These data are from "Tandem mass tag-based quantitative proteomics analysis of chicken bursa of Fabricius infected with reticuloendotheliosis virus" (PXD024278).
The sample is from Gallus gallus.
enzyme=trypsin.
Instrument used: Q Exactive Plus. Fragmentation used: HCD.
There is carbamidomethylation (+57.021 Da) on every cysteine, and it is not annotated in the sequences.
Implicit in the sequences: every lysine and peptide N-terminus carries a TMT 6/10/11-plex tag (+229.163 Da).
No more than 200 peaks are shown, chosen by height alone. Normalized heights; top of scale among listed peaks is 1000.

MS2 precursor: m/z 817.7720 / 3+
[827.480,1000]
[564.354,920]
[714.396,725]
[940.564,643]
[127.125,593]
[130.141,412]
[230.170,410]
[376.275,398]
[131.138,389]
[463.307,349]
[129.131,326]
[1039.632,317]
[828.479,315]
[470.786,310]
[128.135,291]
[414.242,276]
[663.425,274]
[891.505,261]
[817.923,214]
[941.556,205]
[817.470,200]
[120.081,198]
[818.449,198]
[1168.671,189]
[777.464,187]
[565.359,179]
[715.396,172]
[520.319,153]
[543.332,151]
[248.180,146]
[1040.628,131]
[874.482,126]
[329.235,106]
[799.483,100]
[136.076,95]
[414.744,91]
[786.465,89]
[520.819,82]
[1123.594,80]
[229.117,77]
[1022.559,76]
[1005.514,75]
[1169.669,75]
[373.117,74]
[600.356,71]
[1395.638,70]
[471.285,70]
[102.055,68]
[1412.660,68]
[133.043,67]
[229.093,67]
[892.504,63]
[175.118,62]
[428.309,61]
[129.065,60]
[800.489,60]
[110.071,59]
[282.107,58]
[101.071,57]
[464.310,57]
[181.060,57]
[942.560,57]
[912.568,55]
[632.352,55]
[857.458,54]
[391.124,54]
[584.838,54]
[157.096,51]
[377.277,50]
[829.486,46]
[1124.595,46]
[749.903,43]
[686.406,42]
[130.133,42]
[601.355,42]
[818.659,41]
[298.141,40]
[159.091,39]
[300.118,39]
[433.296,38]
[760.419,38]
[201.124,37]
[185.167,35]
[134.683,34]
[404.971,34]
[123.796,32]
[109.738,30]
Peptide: VVDGNLLVECTMNNVTSK
P(correct): 99%
Explained intensity: 74% | Bonds covered: 16 of 17 | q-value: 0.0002 | Order not fixed by the main ion series: T11-M12
Annotation:
mz,ion
102.055,imm. E
127.125,reporter
128.135,reporter
129.131,reporter
130.133,reporter
130.141,reporter
131.138,reporter
133.043,imm. C(cam)
201.124,int. VT
229.093,int. NN
229.117,int. VE
230.170,cleaved tag
329.235,b1
376.275,y1
377.277,y1 isotope
428.309,b2
463.307,y2
464.310,y2 isotope
543.332,b3
564.354,y3
565.359,y3 isotope
600.356,b4
601.355,b4 isotope
663.425,y4
686.406,a5
714.396,b5
715.396,b5 isotope
777.464,y5
799.483,a6
800.489,a6 isotope
827.480,b6
828.479,b6 isotope
829.486,b6 2nd isotope
874.482,y6-NH3
891.505,y6
892.504,y6 isotope
912.568,a7
940.564,b7
1005.514,y7-NH3
1039.632,b8
1040.628,b8 isotope
1123.594,y8
1124.595,y8 isotope
1168.671,b9
1169.669,b9 isotope
1395.638,y10-NH3
1412.660,y10